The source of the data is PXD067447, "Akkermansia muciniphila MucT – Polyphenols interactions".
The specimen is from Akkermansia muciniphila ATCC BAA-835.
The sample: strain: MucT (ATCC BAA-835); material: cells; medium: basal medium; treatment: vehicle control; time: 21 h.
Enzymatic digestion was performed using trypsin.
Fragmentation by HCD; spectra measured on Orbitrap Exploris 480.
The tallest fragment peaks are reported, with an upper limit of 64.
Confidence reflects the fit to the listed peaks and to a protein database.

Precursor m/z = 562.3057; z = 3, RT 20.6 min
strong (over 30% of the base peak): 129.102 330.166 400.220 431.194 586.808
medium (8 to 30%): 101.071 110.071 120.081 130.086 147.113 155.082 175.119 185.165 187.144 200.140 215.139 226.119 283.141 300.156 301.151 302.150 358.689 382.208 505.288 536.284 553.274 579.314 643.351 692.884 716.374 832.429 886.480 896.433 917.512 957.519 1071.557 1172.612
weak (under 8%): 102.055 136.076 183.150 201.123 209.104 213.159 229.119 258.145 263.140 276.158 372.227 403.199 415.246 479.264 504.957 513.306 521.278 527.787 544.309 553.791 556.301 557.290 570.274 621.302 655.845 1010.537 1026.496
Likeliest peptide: GDKVITNAGLHGFVEK (99%)
Modified residues: none | Monoisotopic mass: 1683.8944 Da | Bond coverage: 12 of 15 | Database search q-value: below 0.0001 | Protein match: Sec translocon accessory complex subunit YajC (Amuc_0275, B2UMR1) | Measured neutral mass: 1683.895 Da | Order not fixed by the main ion series: G1-D2, G9-L10, G12-F13
Peak identities: E immonium (102.06), H immonium (110.07), F immonium (120.08), y1-H2O (129.10), y1-NH3 (130.09), y1 (147.11), internal VI-CO (185.17), internal IT-CO (187.14), internal VE-CO (201.12), internal VI (213.16), internal IT (215.14), internal VE (229.12), y2-H2O (258.15), y2 (276.16), b3-H2O (283.14), b3 (301.15), y6^2 (358.69), a4 (372.23), b4-H2O (382.21), b4 (400.22), y9^2 (479.26), y14^3 (504.96), y14^3 iso1 (505.29), b5 (513.31), y10^2 (536.28), precursor-H2O^3 (556.30), y5 (579.31), y11^2 (586.81), y12^2 (643.35), b13^2 (655.85), y13^2 (692.88), y6 (716.37), y8 (886.48), y9 (957.52), y10 (1071.56), y11 (1172.61)